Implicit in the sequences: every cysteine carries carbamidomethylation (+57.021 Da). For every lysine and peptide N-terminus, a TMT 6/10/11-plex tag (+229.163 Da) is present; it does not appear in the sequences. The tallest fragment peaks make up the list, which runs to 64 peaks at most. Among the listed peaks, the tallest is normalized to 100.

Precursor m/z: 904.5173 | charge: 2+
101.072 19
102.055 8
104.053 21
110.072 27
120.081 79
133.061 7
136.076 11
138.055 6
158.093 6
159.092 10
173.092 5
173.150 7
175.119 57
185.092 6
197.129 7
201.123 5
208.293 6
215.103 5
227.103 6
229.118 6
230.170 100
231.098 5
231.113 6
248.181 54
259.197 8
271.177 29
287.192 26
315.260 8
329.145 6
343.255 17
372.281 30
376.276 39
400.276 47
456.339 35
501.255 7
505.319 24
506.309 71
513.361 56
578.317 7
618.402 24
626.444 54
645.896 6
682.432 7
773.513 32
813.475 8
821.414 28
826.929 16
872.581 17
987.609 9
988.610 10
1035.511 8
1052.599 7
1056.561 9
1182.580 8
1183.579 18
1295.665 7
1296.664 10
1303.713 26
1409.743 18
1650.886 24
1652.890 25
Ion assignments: y1 = 175.119, y4 = 506.309, y7 = 821.414, y9 = 1035.511, y10 = 1182.580, y11 = 1295.665, b1 = 287.192, b2 = 400.276, b3 = 513.361, b4 = 626.444, b5 = 773.513, b6 = 872.581, b7 = 987.609, y1-NH3 = 158.093, y2-NH3 = 271.177, a1 = 259.197, a2 = 372.281, VD internal = 215.103, imm(E) = 102.055, imm(F) = 120.081, whole tag = 230.170, b7 M+1 = 988.610, y11 M+1 = 1296.664
Peptide candidates:
1. GLLLFVDEADAFLR | firm
Modified residues: only the fixed ones | Neutral mass: 1807.020 Da

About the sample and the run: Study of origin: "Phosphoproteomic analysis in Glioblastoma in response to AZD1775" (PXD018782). Sample: Homo sapiens. Enzymatic digestion was performed using trypsin. The fragments were produced by HCD.